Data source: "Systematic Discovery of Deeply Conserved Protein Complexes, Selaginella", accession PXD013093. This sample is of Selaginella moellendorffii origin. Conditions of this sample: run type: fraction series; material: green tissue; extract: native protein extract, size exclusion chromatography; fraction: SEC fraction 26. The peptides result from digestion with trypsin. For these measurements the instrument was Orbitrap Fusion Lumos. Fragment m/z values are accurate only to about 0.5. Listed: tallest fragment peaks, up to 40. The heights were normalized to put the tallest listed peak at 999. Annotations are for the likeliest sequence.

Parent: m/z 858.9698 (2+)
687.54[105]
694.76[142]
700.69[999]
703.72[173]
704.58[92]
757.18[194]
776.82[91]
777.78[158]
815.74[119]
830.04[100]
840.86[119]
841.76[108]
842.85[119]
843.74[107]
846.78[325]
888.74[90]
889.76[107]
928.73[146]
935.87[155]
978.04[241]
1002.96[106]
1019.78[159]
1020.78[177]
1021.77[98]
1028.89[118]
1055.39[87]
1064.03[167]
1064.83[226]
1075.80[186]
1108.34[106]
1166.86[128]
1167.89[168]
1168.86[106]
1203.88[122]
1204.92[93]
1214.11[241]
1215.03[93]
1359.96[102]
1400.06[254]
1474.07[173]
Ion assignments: y6 (687.54) | y7 +Q (815.74) | y8 +L (928.73) | y9 +F (1075.80) | y10 +Q (1203.88) | y12 +PV (1400.06) | y12++ (700.69) | y13++ +L (757.18) | b12 (1359.96) | b13 +N (1474.07) | y10 iso1 (1204.92)
Best hit: GFLPVQFLQSELNPK - 0.99
PTMs: none; Calculated monoisotopic mass: 1715.9247 Da; Share of listed intensity explained: 38%; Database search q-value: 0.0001; Residues whose order the peaks leave open: G1-F2, P4-V5, S10-L12, P14-K15